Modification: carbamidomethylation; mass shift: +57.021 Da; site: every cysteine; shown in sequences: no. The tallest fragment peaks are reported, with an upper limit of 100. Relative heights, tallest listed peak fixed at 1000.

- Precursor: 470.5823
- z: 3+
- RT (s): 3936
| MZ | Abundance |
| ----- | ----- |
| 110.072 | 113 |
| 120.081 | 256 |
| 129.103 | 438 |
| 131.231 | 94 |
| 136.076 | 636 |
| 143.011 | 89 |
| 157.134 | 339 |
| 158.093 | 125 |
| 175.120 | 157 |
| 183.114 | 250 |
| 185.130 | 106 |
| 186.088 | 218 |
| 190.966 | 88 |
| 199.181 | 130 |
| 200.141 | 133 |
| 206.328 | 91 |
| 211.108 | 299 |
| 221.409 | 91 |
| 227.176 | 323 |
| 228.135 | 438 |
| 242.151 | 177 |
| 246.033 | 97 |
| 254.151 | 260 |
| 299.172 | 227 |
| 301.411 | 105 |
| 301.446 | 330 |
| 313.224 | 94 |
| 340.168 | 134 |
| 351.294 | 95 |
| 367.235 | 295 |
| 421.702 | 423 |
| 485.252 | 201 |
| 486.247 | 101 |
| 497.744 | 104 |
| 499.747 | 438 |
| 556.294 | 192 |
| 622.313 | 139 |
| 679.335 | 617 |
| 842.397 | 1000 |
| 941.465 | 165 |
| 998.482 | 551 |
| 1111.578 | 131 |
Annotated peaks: 842.397 -> y6+, 136.076 -> Y immonium, 679.335 -> y5+, 998.482 -> y8+, 228.135 -> b2+, 499.747 -> y8++, 421.702 -> y6++, 157.134 -> AL-CO internal, 211.108 -> b2-NH3+, 120.081 -> F immonium, 299.172 -> b3+, 186.088 -> NA internal, 485.252 -> y3+, 556.294 -> y9++, 242.151 -> ALG internal, 941.465 -> y7+, 175.120 -> y1+, 622.313 -> y4+, 340.168 -> y5++, 200.141 -> a2+, 1111.578 -> y9+, 158.093 -> y1-NH3+, 110.072 -> H immonium, 185.130 -> AL internal
Putative peptide: LNALGVYGHYFR
Confidence: 0.99
Other possibilities: n/a
Calculated mass: 1408.7252 Da; Error: -0.1 ppm; Share of listed intensity explained: 70%; Bonds covered: 9 of 11; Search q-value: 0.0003; Protein: Apolipoprotein A-II (apoa2, B3DFP9); Position in protein: 104-115; Species: Danio rerio; Observed mass: 1408.725 Da

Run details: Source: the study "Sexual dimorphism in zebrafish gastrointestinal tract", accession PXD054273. Sample from Danio rerio. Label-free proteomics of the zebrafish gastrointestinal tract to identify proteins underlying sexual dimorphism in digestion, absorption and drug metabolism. Recorded for this sample: material: gastrointestinal tract. Digestion protease: trypsin. MS/MS on Q Exactive HF, fragmentation by HCD.